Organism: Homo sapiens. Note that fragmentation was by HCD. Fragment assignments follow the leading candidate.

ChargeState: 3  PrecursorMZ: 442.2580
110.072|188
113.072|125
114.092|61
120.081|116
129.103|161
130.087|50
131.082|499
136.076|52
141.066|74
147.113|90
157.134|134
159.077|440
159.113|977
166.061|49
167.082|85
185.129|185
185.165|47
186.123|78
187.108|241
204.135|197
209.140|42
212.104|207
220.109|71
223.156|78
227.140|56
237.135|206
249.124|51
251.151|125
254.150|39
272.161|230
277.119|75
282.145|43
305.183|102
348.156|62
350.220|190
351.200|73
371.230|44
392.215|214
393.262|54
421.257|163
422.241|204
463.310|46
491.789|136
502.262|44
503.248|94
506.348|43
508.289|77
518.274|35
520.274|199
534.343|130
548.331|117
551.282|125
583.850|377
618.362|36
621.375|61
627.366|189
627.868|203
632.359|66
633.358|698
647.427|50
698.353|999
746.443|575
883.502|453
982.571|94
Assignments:
immonium H: 110.072
y_1-H2O: 129.103
y_1-NH3: 130.087
a_2: 131.082
b_2-H2O: 141.066
y_1: 147.113
AL-CO internal: 157.134
b_2: 159.077
AL internal: 185.129
y_2-H2O: 186.123
y_2-NH3: 187.108
y_2: 204.135
VH-CO internal: 209.140
b_3-H2O: 212.104
HI-CO internal: 223.156
VH internal: 237.135
HI internal: 251.151
SAL-H2O internal: 254.150
SAL internal: 272.161
y_3: 305.183
LVH internal: 350.220
SALV internal: 371.230
y_4: 392.215
ALVH internal: 421.257
y_9²⁺: 491.789
y_5-H2O: 502.262
y_5-NH3: 503.248
y_5: 520.274
y_10²⁺: 548.331
y_11²⁺: 583.850
y_12-H2O²⁺: 618.362
y_12²⁺: 627.366
y_12²⁺ 13C: 627.868
y_6: 633.358
y_7: 746.443
y_8: 883.502
y_9: 982.571
Leading candidate: ASALVHILQSTGK
Certainty: 99%
Matched intensity: 65%